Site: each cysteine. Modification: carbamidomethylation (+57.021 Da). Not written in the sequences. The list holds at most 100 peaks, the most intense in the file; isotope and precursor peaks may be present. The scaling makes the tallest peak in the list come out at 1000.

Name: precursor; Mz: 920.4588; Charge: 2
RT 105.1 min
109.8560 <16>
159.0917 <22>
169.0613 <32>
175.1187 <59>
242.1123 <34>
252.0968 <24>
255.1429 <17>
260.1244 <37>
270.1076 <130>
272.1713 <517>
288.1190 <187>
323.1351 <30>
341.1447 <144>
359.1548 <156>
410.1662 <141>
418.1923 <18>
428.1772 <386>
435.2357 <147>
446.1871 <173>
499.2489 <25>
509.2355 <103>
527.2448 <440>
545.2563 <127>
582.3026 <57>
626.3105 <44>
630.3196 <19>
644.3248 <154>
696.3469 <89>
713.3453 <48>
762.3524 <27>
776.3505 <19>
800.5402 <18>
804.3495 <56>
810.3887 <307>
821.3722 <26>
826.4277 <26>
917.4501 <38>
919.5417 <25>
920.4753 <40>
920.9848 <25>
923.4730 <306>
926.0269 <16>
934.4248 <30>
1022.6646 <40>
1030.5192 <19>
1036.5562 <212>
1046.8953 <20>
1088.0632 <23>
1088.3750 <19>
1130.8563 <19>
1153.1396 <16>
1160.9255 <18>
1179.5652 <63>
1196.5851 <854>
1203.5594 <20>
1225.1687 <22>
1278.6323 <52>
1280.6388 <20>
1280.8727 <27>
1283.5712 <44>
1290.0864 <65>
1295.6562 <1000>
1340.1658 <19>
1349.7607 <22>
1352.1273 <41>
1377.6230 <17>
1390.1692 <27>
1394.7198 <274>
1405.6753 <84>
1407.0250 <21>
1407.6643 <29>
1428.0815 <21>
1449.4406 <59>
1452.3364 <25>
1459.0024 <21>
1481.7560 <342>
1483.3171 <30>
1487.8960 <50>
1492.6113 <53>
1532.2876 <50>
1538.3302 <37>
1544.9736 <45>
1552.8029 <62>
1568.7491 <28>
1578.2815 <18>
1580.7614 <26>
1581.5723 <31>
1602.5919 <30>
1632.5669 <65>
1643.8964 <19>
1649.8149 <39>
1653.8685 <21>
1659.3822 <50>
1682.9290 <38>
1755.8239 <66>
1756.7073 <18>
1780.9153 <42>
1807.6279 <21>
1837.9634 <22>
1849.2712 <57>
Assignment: (ac)-SGTASVVCLLNNFYPR
P(correct): 99%
Modifications: acetylation on the N-terminus
Elemental formula: C81H126N22O25S
Calculated monoisotopic mass: 1838.8985 Da
Backbone bonds with an ion: 13 of 15
Precursor neutral mass: 1838.903 Da
Peak labels: 169.0613 is b2-H2O, 175.1187 is y1, 255.1429 is y2-NH3, 260.1244 is a3, 270.1076 is b3-H2O, 272.1713 is y2, 288.1190 is b3, 341.1447 is b4-H2O, 359.1548 is b4, 418.1923 is a5, 428.1772 is b5-H2O, 435.2357 is y3, 446.1871 is b5, 527.2448 is b6-H2O, 545.2563 is b6, 582.3026 is y4, 626.3105 is b7-H2O, 644.3248 is b7, 696.3469 is y5, 804.3495 is b8, 810.3887 is y6, 923.4730 is y7, 1030.5192 is b10, 1036.5562 is y8, 1179.5652 is y9-NH3, 1196.5851 is y9, 1278.6323 is y10-NH3, 1295.6562 is y10, 1394.7198 is y11, 1405.6753 is b13, 1481.7560 is y12, 1552.8029 is y13, 1568.7491 is b14

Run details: Organism of origin: Homo sapiens. Enzyme: trypsin. The peptide ions were fragmented by HCD.